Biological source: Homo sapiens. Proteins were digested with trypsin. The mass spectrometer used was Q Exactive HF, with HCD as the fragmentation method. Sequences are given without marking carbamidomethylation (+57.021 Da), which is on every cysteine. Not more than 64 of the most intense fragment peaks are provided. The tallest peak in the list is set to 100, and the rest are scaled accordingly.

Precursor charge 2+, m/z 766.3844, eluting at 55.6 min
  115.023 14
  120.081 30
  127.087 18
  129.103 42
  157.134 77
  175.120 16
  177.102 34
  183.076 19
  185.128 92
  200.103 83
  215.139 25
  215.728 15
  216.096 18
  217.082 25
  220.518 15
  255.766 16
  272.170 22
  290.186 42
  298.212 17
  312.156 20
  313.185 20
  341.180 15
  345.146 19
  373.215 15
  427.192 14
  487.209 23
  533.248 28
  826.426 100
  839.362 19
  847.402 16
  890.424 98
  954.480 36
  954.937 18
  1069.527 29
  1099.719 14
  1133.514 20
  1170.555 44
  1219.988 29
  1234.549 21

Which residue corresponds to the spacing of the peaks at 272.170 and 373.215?
The gap amounts to 101.045; the matching residue is threonine (T) at residue mass 101.048.

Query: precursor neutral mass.
1530.754 Da [(m/z − 1.00728) × 2].

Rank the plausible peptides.
AILTDQPM[Oxidation]ICTPR (confident, 99%)

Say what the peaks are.
175.120: y1, 272.170: y2, 373.215: y3, 533.248: y4, 890.424: y7, 1133.514: y9, 1234.549: y10, 185.128: b2, 298.212: b3, 826.426: y7-CH4SO, 954.480: y8-CH4SO, 1170.555: y10-CH4SO, 157.134: a2

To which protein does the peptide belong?
Retinol dehydrogenase 10 (RDH10, Q8IZV5), residues 279 to 291.

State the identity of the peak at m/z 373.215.
m/z: 373.215 | Ion: y3 | Description: the last 3 residues (TPR), charge 1+

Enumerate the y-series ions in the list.
y1, y2, y3, y4, y7, y9 and y10.